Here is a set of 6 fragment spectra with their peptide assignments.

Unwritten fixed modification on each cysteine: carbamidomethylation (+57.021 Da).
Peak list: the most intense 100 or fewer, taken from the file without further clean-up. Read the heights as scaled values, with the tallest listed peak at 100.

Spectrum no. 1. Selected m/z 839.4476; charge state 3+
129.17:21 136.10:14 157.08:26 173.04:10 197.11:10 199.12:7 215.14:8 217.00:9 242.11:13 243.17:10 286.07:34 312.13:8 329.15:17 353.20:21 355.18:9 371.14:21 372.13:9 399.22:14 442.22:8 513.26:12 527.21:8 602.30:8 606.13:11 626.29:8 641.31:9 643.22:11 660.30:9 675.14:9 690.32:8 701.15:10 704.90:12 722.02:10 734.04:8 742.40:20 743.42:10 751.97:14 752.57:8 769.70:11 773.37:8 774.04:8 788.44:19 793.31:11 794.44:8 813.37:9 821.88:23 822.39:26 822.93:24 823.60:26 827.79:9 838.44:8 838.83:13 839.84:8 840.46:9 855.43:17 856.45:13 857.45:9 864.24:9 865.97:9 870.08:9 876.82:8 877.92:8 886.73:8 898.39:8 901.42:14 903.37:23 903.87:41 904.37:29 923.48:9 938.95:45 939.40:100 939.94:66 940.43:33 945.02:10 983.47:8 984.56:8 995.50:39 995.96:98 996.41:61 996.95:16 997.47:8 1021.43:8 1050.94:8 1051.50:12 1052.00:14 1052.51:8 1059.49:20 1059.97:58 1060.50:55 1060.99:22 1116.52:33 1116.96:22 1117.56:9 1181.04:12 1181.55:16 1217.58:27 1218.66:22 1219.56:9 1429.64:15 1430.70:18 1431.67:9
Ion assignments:
  136.10 imm. Y
  157.08 b_2
  286.07 b_3
  312.13 y_3-NH3
  329.15 y_3
  399.22 b_4
  442.22 y_4
  513.26 y_5
  527.21 b_5
  641.31 y_6
  742.40 y_7
  743.42 y_7 iso1
  793.31 y_14(2+)
  821.88 y_15(2+)
  855.43 y_8
  903.87 y_16(2+)
  939.40 y_17(2+)
  983.47 y_9
  995.96 y_18(2+)
  1059.97 y_19(2+)
  1116.52 y_20(2+)
  1181.04 y_21(2+)
  1217.58 y_11
  1218.66 y_11 iso1
  1429.64 y_13
Top hit: GVELQIAYGRPDAYQLTQALGPR [0.99]
Modified residues: none
Formula: C112H178N32O34
Protein: Protein serine/threonine phosphatase (Tery_0619, Q118L2)

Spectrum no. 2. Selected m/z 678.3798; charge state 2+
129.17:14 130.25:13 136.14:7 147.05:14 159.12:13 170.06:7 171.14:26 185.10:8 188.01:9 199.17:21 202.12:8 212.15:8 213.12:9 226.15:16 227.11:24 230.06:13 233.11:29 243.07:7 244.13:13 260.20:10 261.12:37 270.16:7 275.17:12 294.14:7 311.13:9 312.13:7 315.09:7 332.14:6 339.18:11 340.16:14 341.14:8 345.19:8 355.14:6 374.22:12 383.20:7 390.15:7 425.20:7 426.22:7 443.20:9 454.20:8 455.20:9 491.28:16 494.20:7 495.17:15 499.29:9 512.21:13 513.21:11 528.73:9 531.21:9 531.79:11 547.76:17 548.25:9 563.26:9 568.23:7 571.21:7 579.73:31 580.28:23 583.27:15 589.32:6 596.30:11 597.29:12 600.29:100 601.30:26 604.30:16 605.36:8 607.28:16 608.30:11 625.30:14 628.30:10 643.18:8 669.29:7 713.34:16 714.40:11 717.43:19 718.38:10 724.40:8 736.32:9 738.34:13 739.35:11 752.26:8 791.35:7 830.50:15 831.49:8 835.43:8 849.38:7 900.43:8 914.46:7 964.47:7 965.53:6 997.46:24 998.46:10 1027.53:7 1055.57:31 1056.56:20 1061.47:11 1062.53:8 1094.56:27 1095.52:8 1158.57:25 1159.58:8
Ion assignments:
  147.05 y_1
  202.12 a_2
  212.15 b_2-H2O
  213.12 b_2-NH3
  230.06 b_2
  243.07 y_2-H2O
  244.13 y_2-NH3
  261.12 y_2
  311.13 b_3-H2O
  374.22 y_3
  425.20 b_4-H2O
  443.20 b_4
  512.21 b_5-H2O
  583.27 y_5-NH3
  600.29 y_5
  601.30 y_5 iso1
  625.30 b_6-H2O
  643.18 b_6
  713.34 y_6
  738.34 b_7-H2O
  835.43 b_8-H2O
  964.47 b_9-H2O
  1027.53 y_9
Top hit: QTVNSLIPEINK [0.99]
Modified residues: none
Formula: C59H102N16O20
Protein: OmpA/MotB (Tery_3734, Q10Y84)

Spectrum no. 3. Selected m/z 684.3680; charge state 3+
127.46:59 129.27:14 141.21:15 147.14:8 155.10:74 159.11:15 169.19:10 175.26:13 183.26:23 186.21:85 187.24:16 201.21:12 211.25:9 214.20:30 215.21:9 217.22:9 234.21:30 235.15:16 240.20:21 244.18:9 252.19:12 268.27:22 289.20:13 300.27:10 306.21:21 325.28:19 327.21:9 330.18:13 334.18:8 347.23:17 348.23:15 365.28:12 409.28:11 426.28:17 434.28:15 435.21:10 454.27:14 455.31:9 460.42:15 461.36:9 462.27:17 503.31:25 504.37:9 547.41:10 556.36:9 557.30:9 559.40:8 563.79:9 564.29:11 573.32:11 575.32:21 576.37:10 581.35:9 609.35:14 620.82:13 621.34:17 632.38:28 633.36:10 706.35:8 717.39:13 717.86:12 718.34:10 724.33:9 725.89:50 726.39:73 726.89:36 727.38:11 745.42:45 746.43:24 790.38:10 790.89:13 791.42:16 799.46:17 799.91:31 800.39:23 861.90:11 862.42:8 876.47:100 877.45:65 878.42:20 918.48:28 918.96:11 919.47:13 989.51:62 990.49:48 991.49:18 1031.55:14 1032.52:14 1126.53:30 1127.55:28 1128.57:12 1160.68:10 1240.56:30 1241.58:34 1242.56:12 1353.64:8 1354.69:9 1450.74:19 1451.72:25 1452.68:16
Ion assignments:
  155.10 b_2
  159.11 imm. W
  175.26 y_1
  240.20 a_3
  252.19 y_4(2+)
  268.27 b_3
  426.28 a_4
  454.27 b_4
  503.31 y_4
  504.37 y_4 iso1
  564.29 y_9(2+)
  573.32 a_5
  620.82 y_10(2+)
  632.38 y_5
  633.36 y_5 iso1
  726.39 y_12(2+)
  745.42 y_6
  746.43 y_6 iso1
  799.91 y_13(2+)
  876.47 y_7
  877.45 y_7 iso1
  989.51 y_8
  990.49 y_8 iso1
  1126.53 y_9
  1240.56 y_10
  1450.74 y_12
Top hit: GPIWFPINHLMIESLQR [0.99]
Modified residues: none
Formula: C96H147N25O23S
Protein: Uncharacterized protein (Tery_1943, Q113X7)

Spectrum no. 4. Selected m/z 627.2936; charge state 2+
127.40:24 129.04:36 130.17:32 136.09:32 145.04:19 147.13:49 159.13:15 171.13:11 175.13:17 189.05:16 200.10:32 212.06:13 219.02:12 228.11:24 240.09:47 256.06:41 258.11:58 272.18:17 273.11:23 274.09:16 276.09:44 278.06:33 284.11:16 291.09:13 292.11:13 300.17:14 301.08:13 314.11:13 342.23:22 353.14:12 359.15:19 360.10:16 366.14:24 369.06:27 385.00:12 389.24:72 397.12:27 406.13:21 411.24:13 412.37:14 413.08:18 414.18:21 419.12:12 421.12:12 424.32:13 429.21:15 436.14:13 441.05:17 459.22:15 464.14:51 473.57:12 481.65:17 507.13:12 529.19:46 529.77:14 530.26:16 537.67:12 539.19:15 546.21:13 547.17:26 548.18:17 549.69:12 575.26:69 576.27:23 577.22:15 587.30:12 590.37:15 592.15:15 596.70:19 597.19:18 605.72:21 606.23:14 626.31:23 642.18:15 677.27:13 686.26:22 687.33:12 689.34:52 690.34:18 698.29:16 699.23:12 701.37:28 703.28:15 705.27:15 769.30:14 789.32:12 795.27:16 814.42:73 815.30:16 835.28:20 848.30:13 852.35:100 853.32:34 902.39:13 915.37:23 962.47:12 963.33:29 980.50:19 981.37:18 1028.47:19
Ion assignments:
  129.04 y_1-H2O
  136.09 imm. Y
  145.04 b_2
  147.13 y_1
  159.13 imm. W
  256.06 b_3-H2O
  258.11 y_2-H2O
  274.09 b_3
  276.09 y_2
  385.00 b_4-NH3
  389.24 y_3
  547.17 b_5-H2O
  575.26 y_4
  576.27 y_4 iso1
  689.34 y_5
  690.34 y_5 iso1
  848.30 b_7-NH3
  852.35 y_6
  853.32 y_6 iso1
  962.47 y_7-H2O
  980.50 y_7
Top hit: GSEQYNWLEK [0.99]
Modified residues: none
Formula: C56H80N14O19
Protein: Metallophosphoesterase (Tery_0082, Q11A84)

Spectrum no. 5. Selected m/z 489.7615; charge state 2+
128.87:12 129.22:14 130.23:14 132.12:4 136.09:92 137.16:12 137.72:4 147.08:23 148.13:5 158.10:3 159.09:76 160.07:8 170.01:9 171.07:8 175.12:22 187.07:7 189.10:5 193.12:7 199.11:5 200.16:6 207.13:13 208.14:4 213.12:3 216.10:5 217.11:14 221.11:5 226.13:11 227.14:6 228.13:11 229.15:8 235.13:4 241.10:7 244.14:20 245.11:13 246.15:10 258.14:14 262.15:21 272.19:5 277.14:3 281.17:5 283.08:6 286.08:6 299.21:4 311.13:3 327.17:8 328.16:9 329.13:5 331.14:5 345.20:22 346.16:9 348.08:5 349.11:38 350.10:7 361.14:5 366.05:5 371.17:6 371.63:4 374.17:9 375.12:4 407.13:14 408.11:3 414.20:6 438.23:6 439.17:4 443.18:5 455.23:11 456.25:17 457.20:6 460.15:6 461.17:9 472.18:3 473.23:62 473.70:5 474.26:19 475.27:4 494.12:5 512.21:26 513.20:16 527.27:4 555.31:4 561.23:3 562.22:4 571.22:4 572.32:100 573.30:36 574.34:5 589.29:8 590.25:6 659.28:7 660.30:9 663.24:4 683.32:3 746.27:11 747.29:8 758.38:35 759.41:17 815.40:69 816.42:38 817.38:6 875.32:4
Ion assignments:
  158.10 y_1-NH3
  159.09 imm. W
  175.12 y_1
  193.12 a_2
  221.11 b_2
  228.13 y_2-H2O
  246.15 y_2
  327.17 y_3-H2O
  328.16 y_3-NH3
  345.20 y_3
  407.13 b_3
  408.11 b_3 iso1
  456.25 y_4-NH3
  457.20 y_4-NH3 iso1
  473.23 y_4
  555.31 y_5-NH3
  572.32 y_5
  573.30 y_5 iso1
  758.38 y_6
  759.41 y_6 iso1
  815.40 y_7
  816.42 y_7 iso1
Top hit: YGWVQVAR [0.99]
Modified residues: none
Formula: C46H67N13O11
Protein: Pirin-like (Tery_0103, Q11A70)

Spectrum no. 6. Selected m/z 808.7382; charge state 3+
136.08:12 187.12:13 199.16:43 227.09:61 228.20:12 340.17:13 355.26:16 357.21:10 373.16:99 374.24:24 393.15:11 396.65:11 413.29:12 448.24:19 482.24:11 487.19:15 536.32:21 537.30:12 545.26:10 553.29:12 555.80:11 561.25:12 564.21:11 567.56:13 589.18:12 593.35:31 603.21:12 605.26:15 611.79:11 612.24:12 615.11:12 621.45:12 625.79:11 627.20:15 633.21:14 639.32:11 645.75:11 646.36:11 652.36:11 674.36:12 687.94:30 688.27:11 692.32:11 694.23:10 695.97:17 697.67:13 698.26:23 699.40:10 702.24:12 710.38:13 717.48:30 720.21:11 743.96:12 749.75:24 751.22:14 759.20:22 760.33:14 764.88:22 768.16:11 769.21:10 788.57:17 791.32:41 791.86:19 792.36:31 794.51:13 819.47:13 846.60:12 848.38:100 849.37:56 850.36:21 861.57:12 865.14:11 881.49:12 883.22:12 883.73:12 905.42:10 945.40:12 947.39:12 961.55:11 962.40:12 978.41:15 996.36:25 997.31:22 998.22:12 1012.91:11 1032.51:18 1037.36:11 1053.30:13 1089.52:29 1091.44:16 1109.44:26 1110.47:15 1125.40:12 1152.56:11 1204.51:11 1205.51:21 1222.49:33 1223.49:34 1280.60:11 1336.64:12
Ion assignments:
  136.08 imm. Y
  187.12 y_3(2+)
  199.16 a_2
  227.09 b_2
  340.17 b_3
  373.16 y_3
  374.24 y_3 iso1
  536.32 y_4
  593.35 y_5
  612.24 b_12(2+)
  694.23 y_6
  791.32 y_7
  848.38 y_8
  849.37 y_8 iso1
  945.40 b_20(2+)
  961.55 y_9
  1032.51 y_10
  1089.52 y_11
  1204.51 b_12-H2O
  1222.49 b_12
Top hit: ILIDAGHGSENDLGAIGPTGYPEK [0.99]
Modified residues: none
Formula: C106H166N28O37
Protein: Cell wall hydrolase/autolysin (Tery_4034, Q10XH3)

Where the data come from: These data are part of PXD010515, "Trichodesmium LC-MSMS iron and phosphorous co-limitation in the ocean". Biological source: Trichodesmium erythraeum IMS101. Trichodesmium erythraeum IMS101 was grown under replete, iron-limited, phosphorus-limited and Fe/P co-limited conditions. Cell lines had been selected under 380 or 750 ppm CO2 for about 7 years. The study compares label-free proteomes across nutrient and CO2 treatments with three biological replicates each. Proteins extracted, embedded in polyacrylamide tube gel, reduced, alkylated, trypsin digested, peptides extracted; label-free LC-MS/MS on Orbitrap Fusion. Conditions of this sample: strain: IMS101. The proteins had been digested by trypsin. Spectra from Orbitrap Fusion. Expect fragment mass errors of up to 0.5 m/z.